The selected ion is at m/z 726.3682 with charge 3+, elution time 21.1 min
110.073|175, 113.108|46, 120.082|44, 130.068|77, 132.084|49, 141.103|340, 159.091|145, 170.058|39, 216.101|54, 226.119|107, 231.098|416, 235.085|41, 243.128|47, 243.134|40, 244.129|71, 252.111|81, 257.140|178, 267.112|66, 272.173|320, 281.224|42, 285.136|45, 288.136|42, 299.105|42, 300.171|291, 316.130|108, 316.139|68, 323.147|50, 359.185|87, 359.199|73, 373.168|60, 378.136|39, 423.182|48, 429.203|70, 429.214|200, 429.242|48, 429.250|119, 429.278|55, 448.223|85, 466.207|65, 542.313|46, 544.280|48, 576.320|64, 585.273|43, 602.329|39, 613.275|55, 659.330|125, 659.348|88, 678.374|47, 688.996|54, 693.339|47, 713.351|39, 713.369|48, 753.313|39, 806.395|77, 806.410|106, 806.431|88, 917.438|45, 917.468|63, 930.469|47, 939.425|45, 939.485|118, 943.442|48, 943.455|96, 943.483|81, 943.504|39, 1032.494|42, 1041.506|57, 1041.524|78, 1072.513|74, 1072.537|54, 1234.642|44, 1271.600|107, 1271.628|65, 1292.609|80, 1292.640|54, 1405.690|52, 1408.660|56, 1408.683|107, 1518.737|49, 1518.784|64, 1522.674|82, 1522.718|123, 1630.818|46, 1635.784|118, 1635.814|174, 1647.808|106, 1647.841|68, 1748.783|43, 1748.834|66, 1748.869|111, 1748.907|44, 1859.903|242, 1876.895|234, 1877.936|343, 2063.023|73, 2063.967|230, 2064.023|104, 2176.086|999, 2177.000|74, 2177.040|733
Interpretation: IWELLNHAQEHFGKDKPD
Posterior probability: 99%
Runners-up: nothing close
Modified residues: none; Formula: C99H145N27O29; Monoisotopic mass: 2176.0702 Da; Error: +5.8 ppm; Backbone bonds with an ion: 14 of 17; Taxon: Bos taurus; Stretches of unproven order: A8-Q9, K14-D15, P17-D18
Peaks accounted for: y2 231.098, y3 359.199, y5 602.329, y6 659.330, y7 806.410, y8 943.455, y9 1072.513, y11 1271.600, y12 1408.660, y13 1522.718, y14 1635.784, y15 1748.869, y16 1877.936, y16(2+) 939.485, y17 2063.967, y17(2+) 1032.494, b2 300.171, b3 429.214, b4 542.313, b10 1234.642, b12 1518.737, y5-NH3 585.273, y13-NH3(2+) 753.313, y16-H2O 1859.903, y16-H2O(2+) 930.469, b9-H2O(2+) 544.280, a2 272.173, internal-NHA 323.147, internal-GKDK 429.250, internal-FGKD 448.223, internal-HAQE 466.207, imm(H) 110.073, imm(F) 120.082, imm(W) 159.091

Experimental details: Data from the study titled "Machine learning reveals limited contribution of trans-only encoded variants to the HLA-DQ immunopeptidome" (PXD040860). organism=Homo sapiens. HLA-DQ-bound peptides were purified with an HLA-DQ-specific antibody from 16 HLA-homozygous B lymphoblastoid cell lines covering 14 frequent HLA-DQ molecules. The data were used to train and evaluate a peptide presentation predictor and to test whether trans-only HLA-DQ alpha/beta variants contribute to the HLA-DQ immunopeptidome. Each cell line's eluate was fractionated by reversed-phase HPLC, and each fraction was run separately. The analysis was done without digesting the sample with a protease. Instrument of acquisition: TripleTOF 5600.